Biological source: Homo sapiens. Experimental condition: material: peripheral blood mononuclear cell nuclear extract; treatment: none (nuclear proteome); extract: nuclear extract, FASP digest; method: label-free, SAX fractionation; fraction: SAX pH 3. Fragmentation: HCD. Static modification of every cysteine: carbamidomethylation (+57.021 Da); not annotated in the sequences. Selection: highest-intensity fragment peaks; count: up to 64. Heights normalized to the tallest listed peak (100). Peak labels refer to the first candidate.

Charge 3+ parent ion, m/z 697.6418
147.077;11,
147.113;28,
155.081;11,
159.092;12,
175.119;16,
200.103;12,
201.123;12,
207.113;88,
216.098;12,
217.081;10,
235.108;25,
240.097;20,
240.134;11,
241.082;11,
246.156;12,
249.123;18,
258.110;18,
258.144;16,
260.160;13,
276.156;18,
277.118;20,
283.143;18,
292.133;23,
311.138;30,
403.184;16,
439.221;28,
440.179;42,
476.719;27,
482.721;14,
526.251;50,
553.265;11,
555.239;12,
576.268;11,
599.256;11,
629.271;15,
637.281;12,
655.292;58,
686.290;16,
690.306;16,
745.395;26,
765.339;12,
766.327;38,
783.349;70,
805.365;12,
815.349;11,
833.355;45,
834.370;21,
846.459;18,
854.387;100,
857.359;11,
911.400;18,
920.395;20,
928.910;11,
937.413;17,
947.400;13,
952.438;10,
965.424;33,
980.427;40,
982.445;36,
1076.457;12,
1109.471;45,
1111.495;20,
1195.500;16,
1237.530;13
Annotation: 147.113 -> y1, 276.156 -> y2, 439.221 -> y3, 526.251 -> y4, 655.292 -> y5, 783.349 -> y6, 854.387 -> y7, 982.445 -> y8, 1111.495 -> y9, 928.910 -> y15 2+, 235.108 -> b2, 629.271 -> b5, 686.290 -> b6, 833.355 -> b7, 980.427 -> b8, 1109.471 -> b9, 555.239 -> b9 2+, 1237.530 -> b10, 258.144 -> y2-H2O, 637.281 -> y5-H2O, 765.339 -> y6-H2O, 766.327 -> y6-NH3, 965.424 -> y8-NH3, 482.721 -> y8-H2O 2+, 920.395 -> y15-NH3 2+, 815.349 -> b7-H2O, 207.113 -> a2, 805.365 -> a7, 952.438 -> a8, 200.103 -> int. QA, 217.081 -> int. ES, 240.097 -> int. EQ-H2O, 249.123 -> int. FE-CO, 258.110 -> int. EQ, 277.118 -> int. FE
Peptide call: AYEQHGFFEQAQESYEK
Chance of being right: 99%
Formula: C94H127N23O32
Explained intensity: 67%
Backbone bonds with an ion: 13 of 16
From protein: Transformation/transcription domain-associated protein (TRRAP, Q9Y4A5)
Location: 2779-2795
Organism: Homo sapiens
Neutral mass: 2089.904 Da